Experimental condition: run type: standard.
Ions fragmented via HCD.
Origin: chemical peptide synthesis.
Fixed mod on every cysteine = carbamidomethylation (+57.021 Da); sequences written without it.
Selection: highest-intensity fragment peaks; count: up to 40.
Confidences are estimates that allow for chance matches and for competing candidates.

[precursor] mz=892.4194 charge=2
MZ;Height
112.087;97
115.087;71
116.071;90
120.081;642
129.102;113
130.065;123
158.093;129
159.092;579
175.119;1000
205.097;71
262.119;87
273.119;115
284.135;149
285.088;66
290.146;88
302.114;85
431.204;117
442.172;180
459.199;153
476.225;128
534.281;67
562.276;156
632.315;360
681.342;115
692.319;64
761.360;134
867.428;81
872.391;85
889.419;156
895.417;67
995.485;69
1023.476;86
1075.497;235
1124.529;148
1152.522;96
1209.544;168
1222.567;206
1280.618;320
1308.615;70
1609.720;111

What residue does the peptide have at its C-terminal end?
The residue is arginine (R).

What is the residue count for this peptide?
Residues: 15.

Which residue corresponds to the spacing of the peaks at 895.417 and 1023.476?
The difference is 128.059, which corresponds to glutamine (Q), residue mass 128.059.

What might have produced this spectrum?
1. GGFGSRFWQEGVWDR (prob. 99%)

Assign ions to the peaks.
- imm. R-NH3, 112.087
- imm. F, 120.081
- y1-NH3, 158.093
- imm. W, 159.092
- y1, 175.119
- int. GF, 205.097
- b3, 262.119
- y2-NH3, 273.119
- y2, 290.146
- int. WD, 302.114
- y3-NH3, 459.199
- y3, 476.225
- a6, 534.281
- b6, 562.276
- y5, 632.315
- b7-NH3, 692.319
- y6, 761.360
- a8, 867.428
- y7-NH3, 872.391
- y7, 889.419
- b8, 895.417
- a9, 995.485
- b9, 1023.476
- y8, 1075.497
- a10, 1124.529
- b10, 1152.522
- b11, 1209.544
- y9, 1222.567
- a12, 1280.618
- b12, 1308.615
- b14, 1609.720

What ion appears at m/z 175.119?
The ion at m/z 175.119 is y1, corresponding to the last residue (R), charge 1+.

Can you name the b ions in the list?
b3, b6, b8, b9, b10, b11, b12 and b14.

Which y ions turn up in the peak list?
y1, y2, y3, y5, y6, y7, y8 and y9.